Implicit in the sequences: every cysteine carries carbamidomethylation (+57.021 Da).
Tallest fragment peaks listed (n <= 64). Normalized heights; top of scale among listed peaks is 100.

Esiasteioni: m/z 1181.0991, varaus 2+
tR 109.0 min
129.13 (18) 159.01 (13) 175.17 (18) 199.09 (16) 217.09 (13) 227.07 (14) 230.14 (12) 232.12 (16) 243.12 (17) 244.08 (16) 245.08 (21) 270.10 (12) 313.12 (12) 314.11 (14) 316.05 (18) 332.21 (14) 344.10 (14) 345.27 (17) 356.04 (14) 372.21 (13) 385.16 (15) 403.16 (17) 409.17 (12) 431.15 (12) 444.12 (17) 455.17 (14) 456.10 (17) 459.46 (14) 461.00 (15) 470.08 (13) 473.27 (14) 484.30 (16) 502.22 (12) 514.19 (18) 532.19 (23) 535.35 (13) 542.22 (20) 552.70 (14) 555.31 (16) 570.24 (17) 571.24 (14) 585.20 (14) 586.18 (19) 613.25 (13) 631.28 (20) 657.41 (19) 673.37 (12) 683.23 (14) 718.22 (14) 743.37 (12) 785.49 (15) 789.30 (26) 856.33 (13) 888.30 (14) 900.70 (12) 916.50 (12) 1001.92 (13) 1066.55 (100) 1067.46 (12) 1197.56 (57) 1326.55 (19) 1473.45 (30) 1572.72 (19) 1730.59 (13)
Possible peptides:
* ASEDEVSAVFEMPLAQALQLGR - very high
Elemental formula: C102H165N27O35S
Matched intensity: 48%
Bonds covered: 18 of 21
Neutral mass: 2360.184 Da
Assigned peaks:
129.13 (18) [?] 159.01 (13) [b2+] 175.17 (18) [y1+] 199.09 (16) [?] 217.09 (13) [?] 227.07 (14) [?] 230.14 (12) [?] 232.12 (16) [y2+] 243.12 (17) [?] 244.08 (16) [?] 245.08 (21) [?] 270.10 (12) [b3-H2O+] 313.12 (12) [?] 314.11 (14) [?] 316.05 (18) [?] 332.21 (14) [?] 344.10 (14) [?] 345.27 (17) [y3+] 356.04 (14) [?] 372.21 (13) [?] 385.16 (15) [b4-H2O+] 403.16 (17) [b4+] 409.17 (12) [?] 431.15 (12) [?] 444.12 (17) [?] 455.17 (14) [y4-H2O+] 456.10 (17) [?] 459.46 (14) [?] 461.00 (15) [?] 470.08 (13) [?] 473.27 (14) [y4+] 484.30 (16) [?] 502.22 (12) [?] 514.19 (18) [b5-H2O+] 532.19 (23) [b5+] 535.35 (13) [?] 542.22 (20) [?] 552.70 (14) [?] 555.31 (16) [?] 570.24 (17) [?] 571.24 (14) [?] 585.20 (14) [?] 586.18 (19) [y5+] 613.25 (13) [b6-H2O+] 631.28 (20) [b6+] 657.41 (19) [y6+] 673.37 (12) [?] 683.23 (14) [?] 718.22 (14) [b7+] 743.37 (12) [?] 785.49 (15) [y7+] 789.30 (26) [b8+] 856.33 (13) [y8+] 888.30 (14) [b9+] 900.70 (12) [?] 916.50 (12) [?] 1001.92 (13) [?] 1066.55 (100) [y10+] 1067.46 (12) [y10+ M+1] 1197.56 (57) [y11+] 1326.55 (19) [y12+] 1473.45 (30) [?] 1572.72 (19) [y14+] 1730.59 (13) [?]

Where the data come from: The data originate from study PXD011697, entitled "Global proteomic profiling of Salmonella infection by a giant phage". This sample is of Salmonella phage SPN3US origin. Conditions of this sample: material: cells; medium: M9CA medium with glucose. The proteins had been digested by trypsin. Mass spectrometer used: Orbitrap Fusion Lumos. MS2 resolution: low (0.5 m/z tolerance).